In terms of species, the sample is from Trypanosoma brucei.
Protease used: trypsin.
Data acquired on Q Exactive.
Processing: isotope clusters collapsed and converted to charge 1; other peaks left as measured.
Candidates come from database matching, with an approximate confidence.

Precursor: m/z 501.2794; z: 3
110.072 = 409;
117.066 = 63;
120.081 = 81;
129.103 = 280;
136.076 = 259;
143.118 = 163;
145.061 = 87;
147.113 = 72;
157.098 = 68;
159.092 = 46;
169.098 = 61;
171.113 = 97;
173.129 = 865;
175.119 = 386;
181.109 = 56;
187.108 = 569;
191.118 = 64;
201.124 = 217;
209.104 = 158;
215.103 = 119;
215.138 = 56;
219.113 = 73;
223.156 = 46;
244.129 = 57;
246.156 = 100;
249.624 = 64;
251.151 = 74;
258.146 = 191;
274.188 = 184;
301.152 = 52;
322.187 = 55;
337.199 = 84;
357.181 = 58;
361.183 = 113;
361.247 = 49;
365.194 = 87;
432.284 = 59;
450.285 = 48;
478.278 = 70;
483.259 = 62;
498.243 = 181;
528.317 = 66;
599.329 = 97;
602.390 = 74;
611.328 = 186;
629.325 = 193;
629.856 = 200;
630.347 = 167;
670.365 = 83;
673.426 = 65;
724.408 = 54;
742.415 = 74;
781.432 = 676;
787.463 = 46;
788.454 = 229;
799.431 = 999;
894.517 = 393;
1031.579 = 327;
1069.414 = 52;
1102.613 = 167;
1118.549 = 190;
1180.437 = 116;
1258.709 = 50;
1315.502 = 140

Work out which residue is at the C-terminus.
Arginine (R).

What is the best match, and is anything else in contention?
SGVGVAHLGILHADR - high

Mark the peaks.
110.07: H immonium | 117.07: a2 | 145.06: b2 | 175.12: y1 | 244.13: b3 | 249.62: y4^2 | 301.15: b4 | 322.19: internal AHL | 361.18: y3 | 365.19: internal GVAH | 498.24: y4 | 611.33: y5 | 629.86: y12^2 | 724.41: y6 | 781.43: y7 | 894.52: y8 | 1031.58: y9 | 1102.61: y10 | 1258.71: y12